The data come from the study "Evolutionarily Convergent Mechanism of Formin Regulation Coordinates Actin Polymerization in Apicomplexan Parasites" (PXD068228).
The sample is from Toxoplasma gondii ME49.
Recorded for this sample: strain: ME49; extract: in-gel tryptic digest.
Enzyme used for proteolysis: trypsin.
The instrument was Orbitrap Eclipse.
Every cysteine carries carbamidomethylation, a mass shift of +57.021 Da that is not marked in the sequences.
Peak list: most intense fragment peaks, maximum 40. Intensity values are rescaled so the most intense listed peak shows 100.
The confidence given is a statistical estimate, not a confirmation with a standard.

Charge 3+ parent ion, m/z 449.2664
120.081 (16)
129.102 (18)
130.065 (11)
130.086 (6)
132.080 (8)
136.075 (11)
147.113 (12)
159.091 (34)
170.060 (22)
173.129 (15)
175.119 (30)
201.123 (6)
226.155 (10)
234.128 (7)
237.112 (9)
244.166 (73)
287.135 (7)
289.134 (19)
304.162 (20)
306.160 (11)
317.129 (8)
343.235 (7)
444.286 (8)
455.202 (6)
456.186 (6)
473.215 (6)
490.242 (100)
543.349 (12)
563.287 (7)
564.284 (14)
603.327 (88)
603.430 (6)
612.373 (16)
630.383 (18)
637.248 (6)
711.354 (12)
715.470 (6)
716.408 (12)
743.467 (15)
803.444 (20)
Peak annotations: 175.119 is y1; 304.162 is y2; 490.242 is y3; 603.327 is y4; 716.408 is y5; 803.444 is y6; 343.235 is b3; 444.286 is b4; 543.349 is b5; 630.383 is b6; 743.467 is b7; 287.135 is y2-17; 473.215 is y3-17; 237.112 is y3-17^2+; 612.373 is b6-18; 715.470 is a7; 173.129 is TV-28 internal; 201.123 is TV internal; 159.091 is imm. W
ID: KLTTVSILWER
Confidence: near certain
Other contenders: none close
Molecular formula: C62H104N16O17 | Precursor mass error: +0.6 ppm | Protein: Inner membrane complex protein 18 (TGME49_295360, A0A125YNR8) | Species: Toxoplasma gondii | Neutral mass: 1344.777 Da | Stretches of unproven order: K1-T3